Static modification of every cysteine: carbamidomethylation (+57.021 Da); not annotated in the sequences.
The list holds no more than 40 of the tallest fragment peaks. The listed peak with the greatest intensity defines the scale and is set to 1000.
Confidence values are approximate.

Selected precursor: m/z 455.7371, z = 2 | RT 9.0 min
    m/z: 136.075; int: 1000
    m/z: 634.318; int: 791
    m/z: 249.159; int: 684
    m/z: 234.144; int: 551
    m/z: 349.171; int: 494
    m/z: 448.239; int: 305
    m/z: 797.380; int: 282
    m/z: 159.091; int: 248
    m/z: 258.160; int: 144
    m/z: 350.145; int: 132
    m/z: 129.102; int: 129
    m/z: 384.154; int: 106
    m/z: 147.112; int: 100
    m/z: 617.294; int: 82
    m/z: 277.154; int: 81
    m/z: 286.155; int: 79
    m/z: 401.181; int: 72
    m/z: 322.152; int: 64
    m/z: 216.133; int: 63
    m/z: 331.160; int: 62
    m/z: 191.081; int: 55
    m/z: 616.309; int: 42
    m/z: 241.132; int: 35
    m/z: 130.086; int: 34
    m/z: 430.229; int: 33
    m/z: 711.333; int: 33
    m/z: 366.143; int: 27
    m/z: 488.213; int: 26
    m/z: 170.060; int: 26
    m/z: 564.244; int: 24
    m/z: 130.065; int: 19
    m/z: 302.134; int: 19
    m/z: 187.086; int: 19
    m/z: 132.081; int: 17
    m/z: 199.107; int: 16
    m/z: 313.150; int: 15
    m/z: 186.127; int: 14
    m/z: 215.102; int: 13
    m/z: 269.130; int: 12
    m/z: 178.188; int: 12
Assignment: LYWVDSK [99%]
Mods: none | Molecular formula: C44H63N9O12 | Error: +0.0 ppm | Bond coverage: 6 of 6 | Observed mass: 909.460 Da | Order not fixed by the main ion series: none
Assignments:
y1-H2O: 129.102
y1-NH3: 130.086
imm. Y: 136.075
y1: 147.112
imm. W: 159.091
VD internal: 215.102
y2-H2O: 216.133
y2: 234.144
a2: 249.159
WV-CO internal: 258.160
b2: 277.154
WV internal: 286.155
VDS internal: 302.134
y3-H2O: 331.160
y3: 349.171
WVD internal: 401.181
y4-H2O: 430.229
y4: 448.239
WVDS internal: 488.213
YWVD internal: 564.244
y5-H2O: 616.309
y5-NH3: 617.294
y5: 634.318
y6: 797.380

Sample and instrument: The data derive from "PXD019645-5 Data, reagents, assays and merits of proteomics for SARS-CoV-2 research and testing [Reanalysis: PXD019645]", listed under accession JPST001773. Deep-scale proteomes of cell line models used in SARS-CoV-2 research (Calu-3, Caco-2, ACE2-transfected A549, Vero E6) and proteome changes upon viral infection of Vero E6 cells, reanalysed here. Enzyme used for proteolysis: trypsin. Measured on Orbitrap Fusion Lumos.